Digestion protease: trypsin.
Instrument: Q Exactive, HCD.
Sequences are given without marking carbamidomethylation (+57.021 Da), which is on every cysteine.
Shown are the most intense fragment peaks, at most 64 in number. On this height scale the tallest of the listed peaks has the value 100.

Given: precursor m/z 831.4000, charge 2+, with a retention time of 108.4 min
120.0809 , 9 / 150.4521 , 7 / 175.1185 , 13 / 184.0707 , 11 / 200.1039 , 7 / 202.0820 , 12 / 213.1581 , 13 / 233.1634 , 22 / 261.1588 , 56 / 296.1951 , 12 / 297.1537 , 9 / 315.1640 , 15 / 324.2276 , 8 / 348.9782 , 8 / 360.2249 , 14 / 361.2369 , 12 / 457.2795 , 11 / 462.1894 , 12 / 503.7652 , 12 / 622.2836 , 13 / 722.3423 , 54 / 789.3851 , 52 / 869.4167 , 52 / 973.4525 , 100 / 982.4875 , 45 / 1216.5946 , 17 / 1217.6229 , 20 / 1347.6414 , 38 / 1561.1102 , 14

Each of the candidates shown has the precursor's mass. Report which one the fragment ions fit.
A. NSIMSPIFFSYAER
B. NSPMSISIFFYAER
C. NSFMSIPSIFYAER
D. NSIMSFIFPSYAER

D - NSIMSFIFPSYAER.

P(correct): 0.99
Interpreted peaks: 120.0809 = imm F | 175.1185 = y1+ | 184.0707 = b2-H2O+ | 202.0820 = b2+ | 233.1634 = int(FI-CO) | 261.1588 = int(FI) | 297.1537 = b3-H2O+ | 315.1640 = b3+ | 722.3423 = y6+ | 869.4167 = y7+ | 982.4875 = y8+ | 1216.5946 = y10+ | 1347.6414 = y11+